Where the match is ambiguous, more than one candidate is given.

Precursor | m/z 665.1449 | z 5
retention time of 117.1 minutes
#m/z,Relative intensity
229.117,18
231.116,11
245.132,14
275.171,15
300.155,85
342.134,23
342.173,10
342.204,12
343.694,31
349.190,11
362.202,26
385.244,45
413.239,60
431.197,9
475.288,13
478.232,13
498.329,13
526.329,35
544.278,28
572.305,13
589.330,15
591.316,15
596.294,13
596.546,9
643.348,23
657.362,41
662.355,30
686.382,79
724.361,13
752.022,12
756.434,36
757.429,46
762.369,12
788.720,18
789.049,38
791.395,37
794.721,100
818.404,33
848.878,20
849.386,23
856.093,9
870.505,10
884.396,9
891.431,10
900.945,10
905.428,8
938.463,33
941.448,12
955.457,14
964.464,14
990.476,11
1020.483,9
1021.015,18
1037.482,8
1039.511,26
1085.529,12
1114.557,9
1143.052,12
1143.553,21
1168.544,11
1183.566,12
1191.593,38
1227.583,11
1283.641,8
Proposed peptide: LADIIMVLAPDEIQKDIYKDEIAPNLSAGK, carrying a calcium ion in place of two protons (+37.947 Da) at an undetermined site
Estimated probability: 90%
Observed mass: 3320.688 Da
Ion assignments:
- 229.12: int. DI
- 231.12: int. MV
- 245.13: int. IM
- 275.17: y3
- 300.16: b3
- 342.20: int. DII
- 343.69: y7^2+
- 362.20: y4
- 385.24: a4
- 413.24: b4
- 475.29: y5
- 498.33: a5
- 526.33: b5
- 572.31: y6-NH3
- 589.33: y6
- 657.36: b6
- 686.38: y7
- 756.43: b7
- 757.43: y8
- 762.37: y20^3+
- 794.72: y21^3+
- 818.40: y22^3+
- 856.09: y23^3+
- 870.51: y9
- 891.43: y16-H2O^2+
- 964.46: y17^2+
- 1021.02: y18^2+
- 1037.48: y10
- 1085.53: y19^2+
- 1143.05: y20^2+
- 1143.55: y20^2+ isotope
- 1283.64: y23^2+

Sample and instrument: Sample from Streptococcus mutans serotype C. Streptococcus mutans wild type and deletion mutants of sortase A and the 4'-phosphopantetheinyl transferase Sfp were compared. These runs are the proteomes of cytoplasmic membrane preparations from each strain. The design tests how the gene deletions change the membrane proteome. Bligh and Dyer protein extraction, trypsin/Lys-C digestion, nanoLC on C18 with a 260 min gradient, Q Exactive HF Orbitrap, label-free, data-dependent acquisition. Sample details: material: cytoplasmic membrane; medium: Terleckyj defined medium; genotype: srtA deletion. The digestion used trypsin. Mass spectrometer: Q Exactive HF.